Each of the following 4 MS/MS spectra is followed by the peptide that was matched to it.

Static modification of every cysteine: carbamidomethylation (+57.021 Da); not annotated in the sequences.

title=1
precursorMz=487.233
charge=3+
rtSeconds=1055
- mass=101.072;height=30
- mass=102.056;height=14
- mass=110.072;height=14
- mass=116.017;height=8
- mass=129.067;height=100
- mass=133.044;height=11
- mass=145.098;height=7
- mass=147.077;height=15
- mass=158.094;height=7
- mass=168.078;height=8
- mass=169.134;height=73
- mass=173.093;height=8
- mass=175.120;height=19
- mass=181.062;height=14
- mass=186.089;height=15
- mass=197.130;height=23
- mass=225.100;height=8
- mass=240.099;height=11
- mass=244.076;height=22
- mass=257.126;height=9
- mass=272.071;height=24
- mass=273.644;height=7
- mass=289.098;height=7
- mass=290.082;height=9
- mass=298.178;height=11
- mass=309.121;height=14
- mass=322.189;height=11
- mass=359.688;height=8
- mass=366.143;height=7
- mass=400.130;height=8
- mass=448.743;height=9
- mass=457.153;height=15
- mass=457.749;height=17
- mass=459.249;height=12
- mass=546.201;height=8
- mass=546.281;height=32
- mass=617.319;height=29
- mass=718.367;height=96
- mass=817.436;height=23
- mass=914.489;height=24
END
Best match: ECQGAPVTASHFR
Confidence in the match: confident
PTMs: only the fixed ones; Molecular formula: C61H94N20O20S; Theoretical neutral mass: 1458.6674 Da; From protein: Cartilage intermediate layer protein 2 (CILP2, Q8IUL8); Location: 886-898; Species: Homo sapiens
Assigned peaks: 101.072 (imm(Q)), 102.056 (a1), 110.072 (imm(H)), 129.067 (int. GA), 133.044 (imm(C(cam))), 145.098 (int. TA-28), 158.094 (y1-17), 169.134 (int. PV-28), 173.093 (int. TA), 175.120 (y1), 186.089 (int. QG), 197.130 (int. PV), 225.100 (int. SH), 257.126 (int. QGA), 272.071 (b2-18), 273.644 (y4^2), 289.098 (int. CQ), 290.082 (b2), 298.178 (int. PVT), 322.189 (y2), 359.688 (y6^2), 400.130 (b3-18), 448.743 (y8-18^2), 457.153 (b4-18), 457.749 (y8^2), 459.249 (y3), 546.201 (b5), 546.281 (y4), 617.319 (y5), 718.367 (y6), 817.436 (y7), 914.489 (y8)

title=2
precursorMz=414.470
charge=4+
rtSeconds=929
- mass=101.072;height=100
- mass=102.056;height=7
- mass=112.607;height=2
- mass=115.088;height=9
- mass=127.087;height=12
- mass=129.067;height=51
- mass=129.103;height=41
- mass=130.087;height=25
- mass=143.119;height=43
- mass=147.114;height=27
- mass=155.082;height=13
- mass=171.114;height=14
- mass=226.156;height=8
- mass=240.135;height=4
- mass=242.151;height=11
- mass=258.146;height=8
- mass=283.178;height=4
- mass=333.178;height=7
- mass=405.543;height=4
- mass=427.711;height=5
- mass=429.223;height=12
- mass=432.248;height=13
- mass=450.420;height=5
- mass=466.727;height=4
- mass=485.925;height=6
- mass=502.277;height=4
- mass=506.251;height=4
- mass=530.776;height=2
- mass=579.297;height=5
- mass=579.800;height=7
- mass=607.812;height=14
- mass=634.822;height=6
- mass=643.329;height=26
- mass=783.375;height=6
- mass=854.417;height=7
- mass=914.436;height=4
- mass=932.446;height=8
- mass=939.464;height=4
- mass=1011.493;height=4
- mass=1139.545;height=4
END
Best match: GAAGIAGPKGDRGDVGEK
Confidence in the match: confident
PTMs: none; Molecular formula: C68H115N23O25; Theoretical neutral mass: 1653.8434 Da; From protein: Collagen alpha-1(II) chain (COL2A1, P02458); Location: 756-773; Species: Homo sapiens
Assigned peaks: 101.072 (a2), 102.056 (imm(E)), 127.087 (int. GP-28), 129.067 (b2), 129.103 (y1-18), 130.087 (y1-17), 143.119 (int. GI-28), 147.114 (y1), 155.082 (int. GP), 171.114 (int. GI), 226.156 (int. PK), 242.151 (int. AGI), 258.146 (y2-18), 283.178 (int. GPK), 333.178 (y3), 405.543 (y12^3), 429.223 (y13^3), 432.248 (y4), 466.727 (y9^2), 485.925 (y15^3), 530.776 (y10^2), 579.297 (y11^2), 607.812 (y12^2), 634.822 (y13-17^2), 643.329 (y13^2), 914.436 (y9-18), 932.446 (y9)

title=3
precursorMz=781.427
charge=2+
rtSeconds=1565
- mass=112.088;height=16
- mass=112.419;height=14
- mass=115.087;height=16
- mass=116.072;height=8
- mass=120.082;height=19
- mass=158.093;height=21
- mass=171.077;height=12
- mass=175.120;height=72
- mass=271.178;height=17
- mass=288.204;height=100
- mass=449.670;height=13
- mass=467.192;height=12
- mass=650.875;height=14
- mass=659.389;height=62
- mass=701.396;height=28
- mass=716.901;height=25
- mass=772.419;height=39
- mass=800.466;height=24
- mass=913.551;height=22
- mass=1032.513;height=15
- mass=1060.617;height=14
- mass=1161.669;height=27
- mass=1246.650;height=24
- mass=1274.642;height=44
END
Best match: EDRTFLVGNLEIR
Confidence in the match: confident
PTMs: none; Molecular formula: C68H112N20O22; Theoretical neutral mass: 1560.8260 Da; From protein: Cartilage intermediate layer protein 1 (CILP, O75339); Location: 725-737; Species: Homo sapiens
Assigned peaks: 112.088 (imm(R-17)), 120.082 (imm(F)), 158.093 (y1-17), 175.120 (y1), 271.178 (y2-17), 288.204 (y2), 650.875 (y11-17^2), 659.389 (y11^2), 701.396 (y6), 716.901 (y12^2), 772.419 (precursor-18^2), 800.466 (y7), 913.551 (y8), 1032.513 (b9), 1060.617 (y9), 1161.669 (y10), 1246.650 (a11), 1274.642 (b11)

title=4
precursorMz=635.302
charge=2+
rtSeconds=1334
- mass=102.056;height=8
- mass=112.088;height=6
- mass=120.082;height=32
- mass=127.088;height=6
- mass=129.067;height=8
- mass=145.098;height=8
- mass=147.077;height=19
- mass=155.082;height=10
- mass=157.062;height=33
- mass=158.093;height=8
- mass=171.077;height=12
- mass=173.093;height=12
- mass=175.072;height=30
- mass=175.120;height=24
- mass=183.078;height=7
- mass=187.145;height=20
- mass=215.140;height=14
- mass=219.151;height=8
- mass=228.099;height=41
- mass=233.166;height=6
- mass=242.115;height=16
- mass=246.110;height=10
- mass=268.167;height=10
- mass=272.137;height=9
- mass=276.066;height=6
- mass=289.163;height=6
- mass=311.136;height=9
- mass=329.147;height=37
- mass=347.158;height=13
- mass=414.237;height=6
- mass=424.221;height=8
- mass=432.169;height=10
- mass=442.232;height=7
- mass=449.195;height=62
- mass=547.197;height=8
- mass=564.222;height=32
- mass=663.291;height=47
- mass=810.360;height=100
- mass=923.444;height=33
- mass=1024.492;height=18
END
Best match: SSATLFVDCNR
Confidence in the match: confident
PTMs: only the fixed ones; Molecular formula: C52H84N16O19S; Theoretical neutral mass: 1268.5819 Da; From protein: Collagen alpha-1(IX) chain (COL9A1, P20849); Location: 190-200; Species: Homo sapiens
Assigned peaks: 112.088 (imm(R-17)), 120.082 (imm(F)), 145.098 (int. AT-28), 147.077 (a2), 155.082 (int. AT-18), 157.062 (b2-18), 158.093 (y1-17), 173.093 (int. AT), 175.072 (b2), 175.120 (y1), 187.145 (int. TL-28), 215.140 (int. TL), 228.099 (b3-18), 246.110 (b3), 272.137 (y2-17), 276.066 (int. DC), 289.163 (y2), 329.147 (b4-18), 347.158 (b4), 432.169 (y3-17), 442.232 (b5-18), 449.195 (y3), 547.197 (y4-17), 564.222 (y4), 663.291 (y5), 810.360 (y6), 923.444 (y7), 1024.492 (y8)

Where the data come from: Origin (species): Homo sapiens. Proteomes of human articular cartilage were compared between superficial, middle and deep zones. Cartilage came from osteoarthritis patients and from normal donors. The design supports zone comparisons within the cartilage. Protease: trypsin. The experiment used Q Exactive as its mass spectrometer.